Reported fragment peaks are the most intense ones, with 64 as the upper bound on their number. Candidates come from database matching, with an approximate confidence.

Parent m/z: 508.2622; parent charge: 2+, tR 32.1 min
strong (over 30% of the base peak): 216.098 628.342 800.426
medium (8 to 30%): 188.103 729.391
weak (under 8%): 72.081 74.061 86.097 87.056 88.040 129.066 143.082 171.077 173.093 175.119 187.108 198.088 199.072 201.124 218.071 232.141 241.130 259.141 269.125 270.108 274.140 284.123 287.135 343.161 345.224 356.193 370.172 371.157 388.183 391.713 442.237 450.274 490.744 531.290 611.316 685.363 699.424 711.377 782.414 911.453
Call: NTATPGELGR [very high]
Monoisotopic mass: 1014.5094 Da | Precursor error: +0.4 ppm | Intensity explained: 88% | Backbone bonds with an ion: 7 of 9 | Source protein: Katanin-interacting protein (KATNIP, O60303) | Residues: 519-528 | Organism: Homo sapiens | Measured neutral mass: 1014.510 Da | Order not shown by the fragments: N1-T2, G6-E7
Ions assigned: 175.12 -> y1 | 232.14 -> y2 | 345.22 -> y3 | 531.29 -> y5 | 628.34 -> y6 | 729.39 -> y7 | 800.43 -> y8 | 216.10 -> b2 | 287.14 -> b3 | 388.18 -> b4 | 611.32 -> y6-NH3 | 711.38 -> y7-H2O | 356.19 -> y7-H2O++ | 782.41 -> y8-H2O | 391.71 -> y8-H2O++ | 442.24 -> y9-H2O++ | 198.09 -> b2-H2O | 199.07 -> b2-NH3 | 269.13 -> b3-H2O | 270.11 -> b3-NH3 | 370.17 -> b4-H2O | 371.16 -> b4-NH3 | 87.06 -> a1 | 188.10 -> a2 | 259.14 -> a3 | 173.09 -> int TA | 274.14 -> int TAT | 284.12 -> int PGE | 74.06 -> T immonium | 86.10 -> L/I immonium

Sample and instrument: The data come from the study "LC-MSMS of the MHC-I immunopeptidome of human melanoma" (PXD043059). Biological source: Homo sapiens. Recorded for this sample: extract: MHC class I immunoprecipitated peptides. Note that the peptides were measured with no protease digestion. The instrument was orbitrap.